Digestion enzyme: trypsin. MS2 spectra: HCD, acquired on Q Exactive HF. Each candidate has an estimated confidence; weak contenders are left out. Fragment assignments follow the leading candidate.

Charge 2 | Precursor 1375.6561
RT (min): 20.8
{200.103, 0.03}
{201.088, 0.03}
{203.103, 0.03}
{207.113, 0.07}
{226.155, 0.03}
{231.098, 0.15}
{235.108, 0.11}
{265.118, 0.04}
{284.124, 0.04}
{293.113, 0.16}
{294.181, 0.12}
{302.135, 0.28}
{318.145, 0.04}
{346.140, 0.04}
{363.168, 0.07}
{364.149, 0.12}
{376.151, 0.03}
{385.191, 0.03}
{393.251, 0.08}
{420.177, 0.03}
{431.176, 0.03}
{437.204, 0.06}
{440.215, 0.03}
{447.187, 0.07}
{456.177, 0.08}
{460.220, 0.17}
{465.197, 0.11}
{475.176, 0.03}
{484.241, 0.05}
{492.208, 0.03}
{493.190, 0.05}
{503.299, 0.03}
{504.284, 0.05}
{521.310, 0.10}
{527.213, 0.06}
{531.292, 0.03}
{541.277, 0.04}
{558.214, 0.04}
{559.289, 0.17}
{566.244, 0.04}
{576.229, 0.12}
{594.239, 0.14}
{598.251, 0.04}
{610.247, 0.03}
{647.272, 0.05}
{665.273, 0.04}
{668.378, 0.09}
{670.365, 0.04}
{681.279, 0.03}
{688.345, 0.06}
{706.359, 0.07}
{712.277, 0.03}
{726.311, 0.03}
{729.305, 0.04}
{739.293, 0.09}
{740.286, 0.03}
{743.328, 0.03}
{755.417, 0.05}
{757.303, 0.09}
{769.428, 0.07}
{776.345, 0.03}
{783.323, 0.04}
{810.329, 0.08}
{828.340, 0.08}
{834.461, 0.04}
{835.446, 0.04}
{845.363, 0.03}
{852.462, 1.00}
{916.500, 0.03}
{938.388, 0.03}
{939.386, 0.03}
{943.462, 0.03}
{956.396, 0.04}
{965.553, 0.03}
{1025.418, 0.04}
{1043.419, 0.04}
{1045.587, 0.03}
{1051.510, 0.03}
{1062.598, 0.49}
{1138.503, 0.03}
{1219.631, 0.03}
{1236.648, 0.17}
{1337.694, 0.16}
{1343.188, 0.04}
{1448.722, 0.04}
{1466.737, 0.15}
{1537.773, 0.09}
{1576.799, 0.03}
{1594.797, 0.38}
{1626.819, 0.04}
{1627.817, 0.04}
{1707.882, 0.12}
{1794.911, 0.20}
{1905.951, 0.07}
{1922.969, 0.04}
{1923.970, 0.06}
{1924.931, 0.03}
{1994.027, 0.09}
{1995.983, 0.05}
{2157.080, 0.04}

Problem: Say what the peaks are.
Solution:
AQ internal	200.103
EA internal	201.088
a2	203.103
AY-CO internal	207.113
b2	231.098
AY internal	235.108
YE-CO internal	265.118
b3-H2O	284.124
YE internal	293.113
y2	294.181
b3	302.135
EAY-H2O internal	346.140
YAQ internal	363.168
EAY internal	364.149
C[Propionamide]PL internal	385.191
y3	393.251
a4	437.204
b4-H2O	447.187
YEY internal	456.177
PSFQ internal	460.220
b4	465.197
EYAQ internal	492.208
EAYE internal	493.190
y4-H2O	503.299
y4-NH3	504.284
y4	521.310
AYEY internal	527.213
PSFQV internal	559.289
a5	566.244
b5-H2O	576.229
b5	594.239
y5	668.378
PSFQVF internal	706.359
a6	729.305
b6-H2O	739.293
y6	755.417
b6	757.303
b7-H2O	810.329
b7	828.340
y7-H2O	834.461
y7	852.462
b8-H2O	938.388
b8-H2O M+1	939.386
b8	956.396
y8	965.553
b9-H2O	1025.418
y9	1062.598
b10-H2O	1138.503
y10-NH3	1219.631
y10	1236.648
y11	1337.694
y12-H2O	1448.722
y12	1466.737
y13	1537.773
y14-H2O	1576.799
y14	1594.797
y15	1707.882
y16	1794.911
y17-NH3	1905.951
y17	1922.969
y17 M+1	1923.970
y18	1994.027
y19	2157.080

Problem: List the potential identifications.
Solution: TEAYEYAQSLGAETC[Propionamide]PLPSFQVFK
Posterior probability: 90%

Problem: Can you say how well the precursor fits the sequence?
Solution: Theoretical m/z = 1375.6545, thus error = +1.1 ppm.

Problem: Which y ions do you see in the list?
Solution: y2, y3, y4, y5, y6, y7, y8, y9, y10, y11, y12, y13, y14, y15, y16, y17, y18 and y19.